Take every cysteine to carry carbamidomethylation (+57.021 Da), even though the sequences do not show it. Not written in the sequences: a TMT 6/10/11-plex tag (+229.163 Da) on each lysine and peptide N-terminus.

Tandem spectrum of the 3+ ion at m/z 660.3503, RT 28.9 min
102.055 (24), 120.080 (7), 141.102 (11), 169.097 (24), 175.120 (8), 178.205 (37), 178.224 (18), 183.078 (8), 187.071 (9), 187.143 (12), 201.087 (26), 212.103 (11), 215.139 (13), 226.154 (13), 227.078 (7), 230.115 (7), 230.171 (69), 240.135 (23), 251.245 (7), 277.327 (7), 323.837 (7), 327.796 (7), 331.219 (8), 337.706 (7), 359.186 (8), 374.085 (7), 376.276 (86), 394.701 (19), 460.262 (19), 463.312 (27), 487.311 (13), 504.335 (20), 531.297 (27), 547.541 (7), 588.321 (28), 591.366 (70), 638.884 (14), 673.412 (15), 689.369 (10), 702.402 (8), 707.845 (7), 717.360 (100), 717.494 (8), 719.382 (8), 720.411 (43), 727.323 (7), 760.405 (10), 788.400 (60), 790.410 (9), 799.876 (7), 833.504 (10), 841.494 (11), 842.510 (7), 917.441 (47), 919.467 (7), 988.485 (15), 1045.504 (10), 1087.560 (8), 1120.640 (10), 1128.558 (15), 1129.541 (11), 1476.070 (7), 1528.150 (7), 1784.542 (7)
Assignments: {"y1": 376.276, "y2": 504.335, "y3": 591.366, "y4": 720.411, "y5": 833.504, "y13(2+)": 760.405, "b1": 331.219, "b2": 460.262, "b3": 531.297, "b4": 588.321, "b5": 717.360, "b6": 788.400, "b7": 917.441, "b8": 988.485, "b9": 1045.504, "y2-NH3": 487.311, "y4-H2O": 702.402, "a5": 689.369, "internal-EA-H2O": 183.078, "internal-GE": 187.071, "internal-TL-CO": 187.143, "internal-EA": 201.087, "internal-AGT-H2O": 212.103, "internal-TL": 215.139, "internal-AGT": 230.115, "Imm-E": 102.055, "intact tag": 230.171}
Rank 1: TEAGEAEAGTLESQK
Confidence: 99%
Modified residues: only the fixed ones; Matched intensity: 65%; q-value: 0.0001; Protein's organism: Mus musculus; Precursor neutral mass: 1978.029 Da; Residues the ladder does not order: none

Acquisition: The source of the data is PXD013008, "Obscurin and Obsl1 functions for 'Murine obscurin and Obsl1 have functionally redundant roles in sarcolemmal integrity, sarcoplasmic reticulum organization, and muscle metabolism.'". Origin (species): Mus musculus. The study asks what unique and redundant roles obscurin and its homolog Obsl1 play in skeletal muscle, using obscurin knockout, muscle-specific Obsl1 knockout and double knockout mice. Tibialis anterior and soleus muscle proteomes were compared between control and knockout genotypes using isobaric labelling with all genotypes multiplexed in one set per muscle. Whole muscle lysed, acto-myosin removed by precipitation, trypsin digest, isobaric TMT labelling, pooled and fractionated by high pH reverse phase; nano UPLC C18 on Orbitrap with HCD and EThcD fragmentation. Sample conditions: run type: fraction series; material: tibialis anterior muscle. Proteins were proteolysed with trypsin. Measured on LTQ Orbitrap Elite (HCD).